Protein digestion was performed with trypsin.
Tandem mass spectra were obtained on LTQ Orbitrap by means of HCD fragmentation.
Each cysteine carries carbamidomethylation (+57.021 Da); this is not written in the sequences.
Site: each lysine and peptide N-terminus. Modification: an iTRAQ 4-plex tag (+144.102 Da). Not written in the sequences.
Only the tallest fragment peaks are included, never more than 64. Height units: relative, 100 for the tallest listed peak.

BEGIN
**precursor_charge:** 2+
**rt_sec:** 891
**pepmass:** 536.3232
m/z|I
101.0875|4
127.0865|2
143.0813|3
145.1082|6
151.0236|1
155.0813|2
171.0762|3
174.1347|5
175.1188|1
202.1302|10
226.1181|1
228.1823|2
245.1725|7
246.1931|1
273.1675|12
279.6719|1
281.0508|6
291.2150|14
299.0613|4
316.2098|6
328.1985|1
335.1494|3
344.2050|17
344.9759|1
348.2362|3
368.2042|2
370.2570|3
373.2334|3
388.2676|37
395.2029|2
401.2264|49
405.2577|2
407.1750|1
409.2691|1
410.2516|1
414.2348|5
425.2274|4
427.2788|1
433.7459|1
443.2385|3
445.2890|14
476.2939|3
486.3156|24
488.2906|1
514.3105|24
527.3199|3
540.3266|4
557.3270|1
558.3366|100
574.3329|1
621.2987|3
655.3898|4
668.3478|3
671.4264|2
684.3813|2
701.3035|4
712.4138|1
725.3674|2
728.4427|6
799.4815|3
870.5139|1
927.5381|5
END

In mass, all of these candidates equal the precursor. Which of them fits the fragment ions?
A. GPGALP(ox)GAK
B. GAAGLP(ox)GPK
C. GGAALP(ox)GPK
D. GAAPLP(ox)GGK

Candidate B.

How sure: probable
Matched peaks: 127.0865: internal GP-CO, 143.0813: internal AA, 145.1082: tag ion, 155.0813: internal GP, 171.0762: internal P(ox)G, 174.1347: a1, 202.1302: b1, 245.1725: a2, 273.1675: b2, 279.6719: y4^2, 291.2150: y1, 316.2098: a3, 344.2050: b3, 370.2570: y2-H2O, 373.2334: a4, 388.2676: y2, 401.2264: b4, 427.2788: y3-H2O, 445.2890: y3, 486.3156: a5, 514.3105: b5, 527.3199: precursor-H2O^2, 540.3266: y4-H2O, 558.3366: y4, 671.4264: y5, 684.3813: b7, 728.4427: y6, 799.4815: y7, 870.5139: y8